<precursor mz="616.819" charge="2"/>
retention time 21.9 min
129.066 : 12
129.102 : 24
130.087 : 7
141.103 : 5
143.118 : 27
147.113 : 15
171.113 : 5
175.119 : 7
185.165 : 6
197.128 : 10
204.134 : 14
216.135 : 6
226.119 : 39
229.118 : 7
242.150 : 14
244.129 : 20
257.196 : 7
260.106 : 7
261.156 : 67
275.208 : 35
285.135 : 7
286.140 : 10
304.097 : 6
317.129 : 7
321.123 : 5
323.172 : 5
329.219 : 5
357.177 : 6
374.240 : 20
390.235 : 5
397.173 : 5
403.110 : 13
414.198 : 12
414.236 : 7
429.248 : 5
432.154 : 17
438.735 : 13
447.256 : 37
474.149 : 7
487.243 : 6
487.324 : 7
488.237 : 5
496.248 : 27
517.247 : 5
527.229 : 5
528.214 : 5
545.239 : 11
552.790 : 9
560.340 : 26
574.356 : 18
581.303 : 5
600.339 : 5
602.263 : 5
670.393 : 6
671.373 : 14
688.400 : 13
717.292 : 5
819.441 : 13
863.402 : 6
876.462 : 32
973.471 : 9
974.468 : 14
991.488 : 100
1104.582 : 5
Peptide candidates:
- AGLN[Deamidated]GMQLGDKK - 99%
PTMs: deamidation on N4
Elemental formula: C51H89N15O18S
Bond coverage: 11 of 11
Peaks accounted for: 147.11 (y(1)), 275.21 (y(2)), 390.24 (y(3)), 447.26 (y(4)), 560.34 (y(5)), 688.40 (y(6)), 819.44 (y(7)), 876.46 (y(8)), 438.74 (y(8)++), 991.49 (y(9)), 496.25 (y(9)++), 1104.58 (y(10)), 552.79 (y(10)++), 581.30 (y(11)++), 129.07 (b(2)), 242.15 (b(3)), 357.18 (b(4)), 414.20 (b(5)), 545.24 (b(6)), 129.10 (y(1)-H2O), 130.09 (y(1)-NH3), 257.20 (y(2)-H2O), 429.25 (y(4)-H2O), 670.39 (y(6)-H2O), 671.37 (y(6)-NH3), 973.47 (y(9)-H2O), 974.47 (y(9)-NH3), 487.24 (y(9)-H2O++), 397.17 (b(5)-NH3), 527.23 (b(6)-H2O), 528.21 (b(6)-NH3), 517.25 (a(6)), 143.12 (int GL-CO), 171.11 (int GL), 216.14 (int DK-CO), 229.12 (int LN[Deamidated]), 244.13 (int DK), 260.11 (int MQ), 286.14 (int GLN[Deamidated]), 304.10 (int N[Deamidated]GM), 317.13 (int GMQ), 414.24 (int LGDK), 432.15 (int N[Deamidated]GMQ)

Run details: The sample originates from Homo sapiens. Recorded for this sample: clinical group: histologically normal; time: adult; material: monocytes; extract: basic reversed-phase peptide fractionation; method: basic reversed-phase fractionation, LTQ Orbitrap Elite; fraction: 20. The method of fragmentation was HCD.